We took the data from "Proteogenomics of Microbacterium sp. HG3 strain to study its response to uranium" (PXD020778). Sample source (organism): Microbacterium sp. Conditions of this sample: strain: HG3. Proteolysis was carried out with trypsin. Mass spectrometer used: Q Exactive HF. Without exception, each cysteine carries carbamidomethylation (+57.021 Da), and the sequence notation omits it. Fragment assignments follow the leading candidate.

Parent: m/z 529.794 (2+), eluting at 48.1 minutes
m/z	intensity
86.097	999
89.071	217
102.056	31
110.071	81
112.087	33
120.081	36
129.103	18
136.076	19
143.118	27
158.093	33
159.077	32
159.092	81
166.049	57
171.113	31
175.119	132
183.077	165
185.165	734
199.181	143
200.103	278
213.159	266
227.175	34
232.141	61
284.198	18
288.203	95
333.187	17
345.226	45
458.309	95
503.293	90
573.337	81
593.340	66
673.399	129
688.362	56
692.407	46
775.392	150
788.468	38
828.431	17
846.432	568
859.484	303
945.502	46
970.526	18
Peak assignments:
* 175.119 = y1
* 232.141 = y2
* 345.226 = y3
* 458.309 = y4
* 573.337 = y5
* 688.362 = y6
* 775.392 = y7
* 846.432 = y8
* 945.502 = y9
* 213.159 = b2
* 284.198 = b3
* 158.093 = y1-17
* 828.431 = y8-18
* 185.165 = a2
* 143.118 = int(VA-28)
* 159.077 = int(AS)
* 171.113 = int(VA)
* 199.181 = int(IL-28)
* 227.175 = int(IL)
* 86.097 = L/I immonium
* 112.087 = R-17 immonium
Assignment: LVASDDILGR - firm
Modifications: none
Formula: C45H79N13O16
Theoretical neutral mass: 1057.5768 Da
Matched intensity: 67%
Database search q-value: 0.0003